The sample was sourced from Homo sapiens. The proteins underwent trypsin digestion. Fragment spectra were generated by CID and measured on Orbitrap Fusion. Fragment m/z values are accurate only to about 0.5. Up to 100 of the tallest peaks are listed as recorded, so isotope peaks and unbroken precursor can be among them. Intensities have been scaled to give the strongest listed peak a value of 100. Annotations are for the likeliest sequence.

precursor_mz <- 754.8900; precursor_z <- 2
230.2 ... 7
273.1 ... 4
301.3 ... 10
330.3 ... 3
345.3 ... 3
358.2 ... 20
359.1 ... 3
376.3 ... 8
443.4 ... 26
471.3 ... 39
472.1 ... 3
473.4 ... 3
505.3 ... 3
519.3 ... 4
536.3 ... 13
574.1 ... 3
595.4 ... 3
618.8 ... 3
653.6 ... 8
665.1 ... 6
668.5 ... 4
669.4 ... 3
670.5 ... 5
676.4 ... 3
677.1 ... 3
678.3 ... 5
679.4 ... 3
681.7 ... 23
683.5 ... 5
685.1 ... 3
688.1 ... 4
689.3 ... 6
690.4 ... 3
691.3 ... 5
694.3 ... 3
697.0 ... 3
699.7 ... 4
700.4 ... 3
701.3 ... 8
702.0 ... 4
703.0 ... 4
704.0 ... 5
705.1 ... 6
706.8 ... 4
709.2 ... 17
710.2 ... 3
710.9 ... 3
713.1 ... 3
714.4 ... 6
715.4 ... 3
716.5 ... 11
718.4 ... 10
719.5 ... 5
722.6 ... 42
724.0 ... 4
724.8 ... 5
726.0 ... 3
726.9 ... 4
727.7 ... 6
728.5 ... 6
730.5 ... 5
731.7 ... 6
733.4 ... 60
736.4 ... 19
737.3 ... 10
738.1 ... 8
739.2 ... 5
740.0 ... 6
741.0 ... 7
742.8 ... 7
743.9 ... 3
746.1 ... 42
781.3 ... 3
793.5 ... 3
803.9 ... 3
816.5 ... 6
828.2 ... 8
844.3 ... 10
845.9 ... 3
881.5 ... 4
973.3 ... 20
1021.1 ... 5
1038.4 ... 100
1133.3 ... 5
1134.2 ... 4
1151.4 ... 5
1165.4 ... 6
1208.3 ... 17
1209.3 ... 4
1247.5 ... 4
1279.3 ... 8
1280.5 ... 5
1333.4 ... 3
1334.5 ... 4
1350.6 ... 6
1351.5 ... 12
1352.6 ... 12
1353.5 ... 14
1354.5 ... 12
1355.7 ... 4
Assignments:
y3 +NSR	376.3
y4 +C[Carbamidomethyl]	536.3
y5 +E	665.1
y6 +Y	828.2
y8 +PI	1038.4
y10 +GL	1208.3
b1 +[TMT6plex]-A	301.3
b2 +G	358.2
b3 +L	471.3
b6 +PIY	844.3
b7 +E	973.3
b9 +C[Carbamidomethyl]N	1247.5
b10 +S	1334.5
a1	273.1
a2	330.3
a3	443.4
precursor-H2O++	746.1
b3 13C	472.1
y10 13C	1209.3
Matches: {"[TMT6plex]-AGLPIYEC[Carbamidomethyl]NSR": "near certain, 99%"}
Chemical formula: C62[13C]4H106N17[15N]O20S
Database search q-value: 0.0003
Source protein: Histone-lysine N-methyltransferase SUV39H1 (SUV39H1, O43463)
Position in protein: 215-225
Protein's organism: Homo sapiens
Precursor neutral mass: 1507.765 Da
Residues the ladder does not order: P4-I5